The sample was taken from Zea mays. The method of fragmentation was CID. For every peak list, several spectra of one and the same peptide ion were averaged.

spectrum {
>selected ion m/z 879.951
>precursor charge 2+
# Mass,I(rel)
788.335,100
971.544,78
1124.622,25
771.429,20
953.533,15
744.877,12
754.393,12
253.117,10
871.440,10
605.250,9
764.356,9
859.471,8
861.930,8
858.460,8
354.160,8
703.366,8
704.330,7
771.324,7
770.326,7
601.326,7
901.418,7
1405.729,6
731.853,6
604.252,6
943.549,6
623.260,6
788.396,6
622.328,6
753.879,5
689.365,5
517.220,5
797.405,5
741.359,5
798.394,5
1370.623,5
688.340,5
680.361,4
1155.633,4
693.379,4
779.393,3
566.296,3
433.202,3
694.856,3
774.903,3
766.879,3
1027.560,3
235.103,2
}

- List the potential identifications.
  FLKPDGISIPSSYTSF (prob. 0.99)

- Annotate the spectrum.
  y2-H2O 235.103
y2 253.117
y3 354.160
y4 517.220
b5 601.326
y5 604.252
int(PSSYTS) 623.260
b13-NH3 2+ 694.856
b13 2+ 703.366
y14-NH3 2+ 741.359
b14-H2O 2+ 744.877
b14 2+ 753.879
b7-NH3 754.393
y7-H2O 770.326
y7-H2O iso1 771.324
b7 771.429
y7 788.335
b15-H2O 2+ 788.396
b15 2+ 797.405
b8 858.460
b8 iso1 859.471
precursor-NH3 2+ 871.440
y8 901.418
a9 943.549
b9-H2O 953.533
b9 971.544
b11 1155.633
y13 1370.623
b13 1405.729